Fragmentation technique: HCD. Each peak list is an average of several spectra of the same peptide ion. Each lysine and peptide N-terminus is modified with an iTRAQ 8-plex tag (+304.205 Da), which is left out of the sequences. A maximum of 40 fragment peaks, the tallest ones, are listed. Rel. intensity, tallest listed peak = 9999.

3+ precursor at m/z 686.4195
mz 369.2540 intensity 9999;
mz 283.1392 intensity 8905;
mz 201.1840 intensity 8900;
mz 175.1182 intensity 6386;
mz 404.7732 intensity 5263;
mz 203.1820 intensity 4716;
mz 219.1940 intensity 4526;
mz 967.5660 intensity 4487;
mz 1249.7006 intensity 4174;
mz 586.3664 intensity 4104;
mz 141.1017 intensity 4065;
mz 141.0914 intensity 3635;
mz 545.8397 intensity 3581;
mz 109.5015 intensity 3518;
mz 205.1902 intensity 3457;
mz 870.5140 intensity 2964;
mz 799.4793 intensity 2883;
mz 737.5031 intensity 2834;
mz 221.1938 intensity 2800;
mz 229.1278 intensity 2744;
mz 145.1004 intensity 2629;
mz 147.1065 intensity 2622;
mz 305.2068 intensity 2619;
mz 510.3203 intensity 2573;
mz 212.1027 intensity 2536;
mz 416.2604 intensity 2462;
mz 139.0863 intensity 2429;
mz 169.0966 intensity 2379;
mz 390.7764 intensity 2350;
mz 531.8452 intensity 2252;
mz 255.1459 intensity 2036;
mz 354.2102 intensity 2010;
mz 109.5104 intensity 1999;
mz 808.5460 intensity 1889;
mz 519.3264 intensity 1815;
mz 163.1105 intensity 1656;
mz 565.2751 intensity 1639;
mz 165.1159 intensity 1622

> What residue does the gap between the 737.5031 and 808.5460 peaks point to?
Peak-to-peak difference 71.0429; matches alanine (A), residue mass 71.0371.

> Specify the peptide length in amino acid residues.
16 residues long.

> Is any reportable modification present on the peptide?
Modifications to report: none.

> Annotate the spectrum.
141.1017 [int(AP-CO)], 169.0966 [int(AP)], 175.1182 [y1], 212.1027 [int(PGG)], 229.1278 [y2-NH3], 283.1392 [int(PAN)], 305.2068 [intact tag], 369.2540 [b1^2], 404.7732 [b2^2], 416.2604 [y4], 510.3203 [b5^2], 545.8397 [b6^2], 586.3664 [y6], 737.5031 [b1], 799.4793 [y8], 808.5460 [b2], 870.5140 [y9], 967.5660 [y10], 1249.7006 [y14]

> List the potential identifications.
* KAPGGAPANVAVGIAR [99%]

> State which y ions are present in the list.
y1, y4, y6, y8, y9, y10 and y14.

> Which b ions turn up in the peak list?
b1, b2, b5 and b6.

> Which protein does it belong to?
Probable fructokinase-6, chloroplastic (At1g66430, Q9C524), residues 93 to 108.